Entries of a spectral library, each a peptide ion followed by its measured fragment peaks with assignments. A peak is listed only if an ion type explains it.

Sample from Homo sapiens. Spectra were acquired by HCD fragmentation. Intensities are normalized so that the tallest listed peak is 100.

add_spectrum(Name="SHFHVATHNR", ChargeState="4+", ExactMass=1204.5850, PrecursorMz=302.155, msms=[(110.072,100,"Imm-H"),(112.088,5,"Imm-R-NH3"),(120.082,28,"Imm-F"),(143.119,11,"int(VA-CO)"),(171.114,9,"int(VA)"),(175.120,22,"y1+"),(197.105,9,"a2+"),(207.089,6,"b2-H2O+"),(209.141,9,"int(HV-CO)"),(213.616,44,"y3++"),(225.100,38,"b2+"),(237.136,8,"int(HV)"),(257.142,26,"int(HF-CO)"),(264.140,34,"y4++"),(272.137,27,"y2-NH3+"),(278.818,26,"y7+++"),(280.397,39,"y9++++"),(280.648,24,"y9++++ isotope"),(285.136,37,"int(HF)"),(289.164,70,"y2+"),(290.652,12,"y5-H2O++"),(299.658,41,"y5++"),(304.653,5,"b5++"),(327.841,21,"y8+++"),(340.188,8,"y6-H2O++"),(349.194,19,"y6++"),(354.156,5,"b3-H2O+"),(372.169,22,"b3+"),(373.527,13,"y9+++"),(417.722,12,"y7++"),(422.196,19,"int(HFH)"),(426.223,44,"y3+"),(481.234,8,"a4+"),(509.226,19,"b4+"),(527.272,45,"y4+"),(580.300,7,"y5-H2O+"),(598.310,48,"y5+"),(697.379,10,"y6+")])
Estimated confidence: 99%